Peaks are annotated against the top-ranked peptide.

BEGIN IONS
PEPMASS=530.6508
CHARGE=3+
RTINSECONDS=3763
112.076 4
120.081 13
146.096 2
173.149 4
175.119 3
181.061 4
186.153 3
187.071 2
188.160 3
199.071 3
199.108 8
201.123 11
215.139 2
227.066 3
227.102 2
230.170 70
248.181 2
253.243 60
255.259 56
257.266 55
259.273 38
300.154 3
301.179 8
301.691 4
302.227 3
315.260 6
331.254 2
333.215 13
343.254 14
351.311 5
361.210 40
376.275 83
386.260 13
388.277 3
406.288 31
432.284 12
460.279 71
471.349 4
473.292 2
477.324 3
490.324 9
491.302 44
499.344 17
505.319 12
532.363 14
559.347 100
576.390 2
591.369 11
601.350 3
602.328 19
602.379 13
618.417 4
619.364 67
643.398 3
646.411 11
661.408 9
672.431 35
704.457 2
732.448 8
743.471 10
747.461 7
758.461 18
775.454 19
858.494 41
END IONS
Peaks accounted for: y1 +K(tmt) (376.275), y2 +D (491.302), y3 +Q (619.364), y4 +I (732.448), b1 +(tmt)-M (361.210), b2 +V (460.279), b3 +V (559.347), b4 +I (672.431), b5 +A (743.471), b6 +D (858.494), y2-18 (473.292), y3-18 (601.350), y3-17 (602.328), y3-18^2 (301.179), a1 (333.215), a2 (432.284), int(AD) (187.071), int(IAD) (300.154), intact tag (230.170)
Top hit: (tmt)-MVVIADIQDK(tmt)
Match probability: 99%
Modified residues: a TMT 6/10/11-plex tag on the N-terminus and a TMT 6/10/11-plex tag on K10
Formula: C65[13C]8H126N14[15N]2O20S
Calculated monoisotopic mass: 1588.9264 Da
Precursor mass error: +2.6 ppm
Intensity explained: 55%
Bond coverage: 9 of 9
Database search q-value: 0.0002

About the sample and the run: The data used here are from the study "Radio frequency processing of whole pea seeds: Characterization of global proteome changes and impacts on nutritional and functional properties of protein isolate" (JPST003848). The sample was obtained from Lathyrus oleraceus subsp. oleraceus. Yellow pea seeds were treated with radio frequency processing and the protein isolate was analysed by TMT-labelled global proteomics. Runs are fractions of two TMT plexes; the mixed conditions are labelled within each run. Recorded for this sample: material: seed protein isolate. Protease: trypsin. Instrument = Q Exactive.